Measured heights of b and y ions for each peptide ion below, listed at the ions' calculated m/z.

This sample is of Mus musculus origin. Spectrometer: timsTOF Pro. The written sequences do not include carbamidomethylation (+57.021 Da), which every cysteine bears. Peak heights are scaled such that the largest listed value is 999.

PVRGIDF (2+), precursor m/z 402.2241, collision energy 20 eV
#1 {353.230, 159} b3
#2 {410.251, 330} b4
#3 {523.335, 635} b5
#4 {607.320, 442} y5
#5 {638.362, 999} b6
#6 {706.388, 896} y6

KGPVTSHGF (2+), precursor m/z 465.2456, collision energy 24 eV
#1 {360.167, 466} y3
#2 {382.245, 233} b4
#3 {447.199, 458} y4
#4 {548.246, 781} y5
#5 {570.325, 458} b6
#6 {647.315, 999} y6
#7 {707.383, 443} b7
#8 {744.367, 526} y7
#9 {764.405, 263} b8
#10 {801.389, 946} y8

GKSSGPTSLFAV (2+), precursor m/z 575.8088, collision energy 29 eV
#1 {336.192, 266} y3
#2 {360.188, 238} b4
#3 {417.209, 285} b5
#4 {449.276, 252} y4
#5 {514.262, 195} b6
#6 {536.308, 385} y5
#7 {615.310, 404} b7
#8 {702.342, 795} b8
#9 {734.408, 214} y7
#10 {791.430, 376} y8
#11 {815.426, 709} b9
#12 {878.462, 114} y9
#13 {962.494, 999} b10
#14 {965.494, 304} y10
#15 {1033.531, 419} b11

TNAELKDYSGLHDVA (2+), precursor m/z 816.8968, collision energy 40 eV
#1 {416.178, 673} b4
#2 {441.209, 584} y4
#3 {529.262, 340} b5
#4 {554.293, 374} y5
#5 {611.315, 455} y6
#6 {657.357, 360} b6
#7 {698.347, 469} y7
#8 {772.384, 999} b7
#9 {861.410, 442} y8
#10 {935.447, 958} b8
#11 {976.437, 557} y9
#12 {1022.479, 333} b9
#13 {1079.500, 184} b10
#14 {1104.532, 170} y10

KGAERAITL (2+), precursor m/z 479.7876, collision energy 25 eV
#1 {386.203, 200} b4
#2 {417.271, 92} y4
#3 {542.305, 82} b5
#4 {573.372, 108} y5
#5 {613.342, 101} b6
#6 {702.414, 90} y6
#7 {726.426, 211} b7
#8 {773.452, 192} y7
#9 {827.473, 136} b8
#10 {830.473, 999} y8